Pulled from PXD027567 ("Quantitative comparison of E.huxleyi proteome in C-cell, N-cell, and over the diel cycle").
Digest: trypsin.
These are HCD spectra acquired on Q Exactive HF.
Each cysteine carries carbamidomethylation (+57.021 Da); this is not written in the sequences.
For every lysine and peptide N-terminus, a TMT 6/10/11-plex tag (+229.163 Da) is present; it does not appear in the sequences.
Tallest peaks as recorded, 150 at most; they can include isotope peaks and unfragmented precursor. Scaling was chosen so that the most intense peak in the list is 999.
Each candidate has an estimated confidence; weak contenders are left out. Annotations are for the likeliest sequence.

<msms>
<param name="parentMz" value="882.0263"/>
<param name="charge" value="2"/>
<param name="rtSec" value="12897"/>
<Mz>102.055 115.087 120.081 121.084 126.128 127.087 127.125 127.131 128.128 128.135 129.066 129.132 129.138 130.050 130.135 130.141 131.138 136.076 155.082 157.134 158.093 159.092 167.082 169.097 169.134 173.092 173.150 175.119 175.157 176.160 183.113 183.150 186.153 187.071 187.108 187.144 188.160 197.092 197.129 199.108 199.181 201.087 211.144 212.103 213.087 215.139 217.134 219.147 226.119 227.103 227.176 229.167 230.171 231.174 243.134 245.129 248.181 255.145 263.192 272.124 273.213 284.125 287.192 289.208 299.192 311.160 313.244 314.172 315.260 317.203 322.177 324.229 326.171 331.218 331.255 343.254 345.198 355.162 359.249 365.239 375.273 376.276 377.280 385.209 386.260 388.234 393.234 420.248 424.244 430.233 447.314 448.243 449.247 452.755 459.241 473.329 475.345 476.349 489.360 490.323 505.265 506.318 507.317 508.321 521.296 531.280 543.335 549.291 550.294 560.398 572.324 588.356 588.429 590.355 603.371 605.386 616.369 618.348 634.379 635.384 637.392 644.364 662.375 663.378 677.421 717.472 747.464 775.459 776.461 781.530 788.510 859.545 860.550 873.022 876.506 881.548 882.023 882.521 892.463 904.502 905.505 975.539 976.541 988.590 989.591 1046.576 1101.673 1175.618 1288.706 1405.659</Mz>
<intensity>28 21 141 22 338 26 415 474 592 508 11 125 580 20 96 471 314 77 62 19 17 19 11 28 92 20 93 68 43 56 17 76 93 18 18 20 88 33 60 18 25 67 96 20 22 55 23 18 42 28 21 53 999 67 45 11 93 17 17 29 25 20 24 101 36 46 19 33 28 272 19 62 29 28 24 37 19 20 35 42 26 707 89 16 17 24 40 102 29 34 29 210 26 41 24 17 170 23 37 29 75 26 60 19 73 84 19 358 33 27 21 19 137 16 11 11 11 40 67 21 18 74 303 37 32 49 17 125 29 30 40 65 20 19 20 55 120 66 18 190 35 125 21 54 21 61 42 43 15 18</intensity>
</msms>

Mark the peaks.
376.276 y1+ | 475.345 y2+ | 588.429 y3+ | 717.472 y4+ | 788.510 y5+ | 859.545 y6+ | 988.590 y7+ | 1101.673 y8+ | 317.203 b1+ | 448.243 b2+ | 549.291 b3+ | 662.375 b4+ | 775.459 b5+ | 904.502 b6+ | 975.539 b7+ | 1046.576 b8+ | 1175.618 b9+ | 1288.706 b10+ | 359.249 y1-NH3+ | 430.233 b2-H2O+ | 531.280 b3-H2O+ | 644.364 b4-H2O+ | 289.208 a1+ | 420.248 a2+ | 521.296 a3+ | 634.379 a4+ | 747.464 a5+ | 876.506 a6+ | 873.022 precursor-H2O++ | 882.023 precursor++ | 173.092 internal EA-CO | 187.144 internal TL-CO | 197.129 internal TL-H2O | 199.181 internal LL-CO | 201.087 internal EA | 215.139 internal TL | 227.176 internal LL | 243.134 internal LE | 272.124 internal EAA | 314.172 internal LEA | 385.209 internal LEAA | 102.055 immonium E | 230.171 intact tag | 126.128 reporter | 127.125 reporter | 127.131 reporter | 128.128 reporter | 128.135 reporter | 129.132 reporter | 129.138 reporter | 130.135 reporter | 130.141 reporter | 131.138 reporter | 231.174 intact tag 13C | 377.280 y1+ 13C | 449.247 b2+ 13C | 476.349 y2+ 13C | 550.294 b3+ 13C | 635.384 a4+ 13C | 663.378 b4+ 13C | 776.461 b5+ 13C | 860.550 y6+ 13C | 882.521 precursor++ 13C | 905.505 b6+ 13C | 976.541 b7+ 13C | 989.591 y7+ 13C

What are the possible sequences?
SMTLLEAAELVK
Estimated probability: 0.99